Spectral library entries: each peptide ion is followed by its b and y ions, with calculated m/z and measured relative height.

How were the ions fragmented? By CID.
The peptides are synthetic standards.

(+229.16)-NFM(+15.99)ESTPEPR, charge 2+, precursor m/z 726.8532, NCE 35
272.172 : 910 = y2
344.213 : 100 = b1
491.282 : 80 = b2
498.267 : 130 = y4
555.250 : 10 = y9 2+
599.315 : 50 = y5
638.317 : 30 = b3
686.347 : 1000 = y6
767.360 : 180 = b4
815.389 : 40 = y7
854.392 : 40 = b5
955.439 : 220 = b6
962.425 : 40 = y8
1109.493 : 70 = y9
1181.535 : 960 = b8
1278.587 : 30 = b9

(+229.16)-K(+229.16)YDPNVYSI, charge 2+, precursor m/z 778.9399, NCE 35
382.197 : 10 = y3
481.266 : 30 = y4
538.811 : 330 = b5 2+
587.428 : 110 = b1
588.345 : 930 = b6 2+
669.877 : 1000 = b7 2+
692.361 : 430 = y6
713.393 : 630 = b8 2+
750.491 : 40 = b2
865.518 : 920 = b3
1076.614 : 30 = b5
1175.682 : 70 = b6
1338.746 : 10 = b7

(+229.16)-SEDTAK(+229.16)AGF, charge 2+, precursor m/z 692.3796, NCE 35
317.202 : 60 = b1
326.205 : 10 = y4 2+
446.245 : 160 = b2
469.761 : 20 = y7 2+
534.282 : 10 = y8 2+
545.811 : 660 = b6 2+
561.272 : 1000 = b3
581.329 : 530 = b7 2+
609.840 : 640 = b8 2+
651.403 : 160 = y4
662.319 : 210 = b4
722.440 : 110 = y5
733.357 : 90 = b5
823.488 : 950 = y6
938.514 : 210 = y7
1067.557 : 80 = y8

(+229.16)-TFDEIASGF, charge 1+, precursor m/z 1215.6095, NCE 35
478.286 : 60 = b2
593.313 : 900 = b3
722.356 : 940 = b4
835.440 : 940 = b5
906.477 : 1000 = b6
993.509 : 610 = b7
1050.531 : 330 = b8

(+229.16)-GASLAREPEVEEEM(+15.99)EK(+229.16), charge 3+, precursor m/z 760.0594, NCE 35
287.192 : 50 = b1
358.229 : 70 = b2
376.276 : 400 = y1
393.245 : 230 = b6 2+
445.261 : 90 = b3
455.723 : 10 = y5 2+
457.766 : 590 = b7 2+
505.318 : 250 = y2
506.293 : 80 = b8 2+
558.345 : 150 = b4
569.779 : 30 = y7 2+
570.814 : 790 = b9 2+
620.348 : 210 = b10 2+
629.382 : 220 = b5
634.300 : 60 = y8 2+
652.354 : 240 = y3
682.826 : 90 = y9 2+
684.870 : 1000 = b11 2+
747.348 : 20 = y10 2+
749.391 : 350 = b12 2+
781.396 : 130 = y4
785.483 : 50 = b6
813.912 : 960 = b13 2+
825.398 : 30 = y11 2+
860.917 : 90 = y12 2+
887.430 : 140 = b14 2+
910.439 : 190 = y5
914.526 : 120 = b7
917.459 : 30 = y13 2+
951.951 : 410 = b15 2+
960.975 : 120 = y14 2+
996.493 : 60 = y15 2+
1011.578 : 10 = b8
1039.482 : 80 = y6
1138.550 : 130 = y7
1140.621 : 60 = b9
1239.689 : 50 = b10
1364.645 : 160 = y9
1368.732 : 30 = b11
1493.688 : 20 = y10
1497.775 : 20 = b12
1626.817 : 20 = b13

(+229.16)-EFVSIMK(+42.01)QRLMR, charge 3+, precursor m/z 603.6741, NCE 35
175.119 : 70 = y1
288.176 : 30 = y4 2+
306.159 : 70 = y2
352.205 : 20 = y5 2+
359.213 : 150 = b1
419.243 : 130 = y3
437.258 : 40 = y6 2+
502.778 : 60 = y7 2+
506.281 : 260 = b2
553.810 : 30 = b7 2+
559.320 : 110 = y8 2+
575.345 : 550 = y4
605.350 : 20 = b3
617.839 : 20 = b8 2+
652.370 : 120 = y10 2+
692.382 : 410 = b4
695.889 : 400 = b9 2+
703.403 : 40 = y5
725.905 : 410 = y11 2+
752.431 : 540 = b10 2+
805.466 : 360 = b5
817.952 : 1000 = b11 2+
873.509 : 20 = y6
936.506 : 130 = b6
1004.549 : 20 = y7
1106.612 : 40 = b7
1234.670 : 20 = b8

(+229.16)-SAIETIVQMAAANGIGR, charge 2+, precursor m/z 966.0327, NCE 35
317.202 : 150 = b1
345.224 : 20 = y3
388.239 : 370 = b2
402.246 : 80 = y4
430.724 : 10 = y9 2+
494.753 : 20 = y10 2+
501.323 : 480 = b3
516.289 : 140 = y5
544.287 : 10 = y11 2+
587.326 : 200 = y6
600.830 : 20 = y12 2+
630.366 : 610 = b4
651.353 : 10 = y13 2+
658.363 : 320 = y7
715.875 : 20 = y14 2+
729.400 : 390 = y8
731.414 : 630 = b5
772.417 : 40 = y15 2+
807.935 : 30 = y16 2+
844.498 : 690 = b6
860.441 : 450 = y9
943.566 : 850 = b7
988.499 : 500 = y10
1071.625 : 410 = b8
1087.568 : 1000 = y11
1200.652 : 350 = y12
1202.665 : 280 = b9
1273.702 : 260 = b10
1301.699 : 730 = y13
1344.740 : 230 = b11
1415.777 : 130 = b12
1430.742 : 690 = y14
1529.819 : 80 = b13
1543.826 : 280 = y15
1586.841 : 40 = b14
1614.863 : 200 = y16
1699.925 : 40 = b15
1756.947 : 70 = b16

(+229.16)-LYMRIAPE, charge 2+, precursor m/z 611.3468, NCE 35
245.113 : 680 = y2
316.150 : 100 = y3
343.254 : 280 = b1
397.233 : 1000 = b4 2+
429.234 : 20 = y4
440.223 : 120 = y7 2+
453.775 : 360 = b5 2+
489.294 : 660 = b6 2+
506.318 : 350 = b2
537.820 : 380 = b7 2+
585.336 : 80 = y5
637.358 : 180 = b3
716.376 : 160 = y6
793.459 : 100 = b4
879.439 : 720 = y7
906.543 : 50 = b5
977.580 : 270 = b6